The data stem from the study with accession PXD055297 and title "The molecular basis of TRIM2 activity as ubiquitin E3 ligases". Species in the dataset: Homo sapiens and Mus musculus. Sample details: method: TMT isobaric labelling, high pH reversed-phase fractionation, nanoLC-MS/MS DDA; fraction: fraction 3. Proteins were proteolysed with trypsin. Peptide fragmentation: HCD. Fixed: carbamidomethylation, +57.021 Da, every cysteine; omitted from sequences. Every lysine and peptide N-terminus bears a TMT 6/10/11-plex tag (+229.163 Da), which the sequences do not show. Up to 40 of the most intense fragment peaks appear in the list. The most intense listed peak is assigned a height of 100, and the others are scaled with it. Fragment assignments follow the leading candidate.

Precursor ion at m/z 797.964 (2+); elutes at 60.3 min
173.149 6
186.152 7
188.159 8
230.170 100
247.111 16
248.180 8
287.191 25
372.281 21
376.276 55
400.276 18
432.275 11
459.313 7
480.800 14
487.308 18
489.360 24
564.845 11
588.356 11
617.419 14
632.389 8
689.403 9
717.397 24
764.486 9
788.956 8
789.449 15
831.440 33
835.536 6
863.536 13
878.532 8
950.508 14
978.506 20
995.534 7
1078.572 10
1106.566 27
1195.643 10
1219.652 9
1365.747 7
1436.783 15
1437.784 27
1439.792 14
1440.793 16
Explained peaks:
  230.17 whole tag
  287.19 b1
  372.28 a2
  376.28 y1
  400.28 b2
  459.31 a3
  487.31 b3
  489.36 y2
  588.36 b4
  617.42 y3
  689.40 a5
  717.40 b5
  764.49 y4
  788.96 parent-H2O++
  789.45 parent-NH3++
  831.44 b6
  878.53 y5
  950.51 a7
  978.51 b7
  1078.57 a8
  1106.57 b8
  1195.64 y8
  1219.65 b9
First choice: GLSTENFQIK
Probability correct: 99%
Also possible: none found
Elemental formula: C66[13C]8H121N15[15N]2O21 | Calculated monoisotopic mass: 1593.9132 Da | Bonds covered: 9 of 9 | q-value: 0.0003 | Neutral mass: 1593.913 Da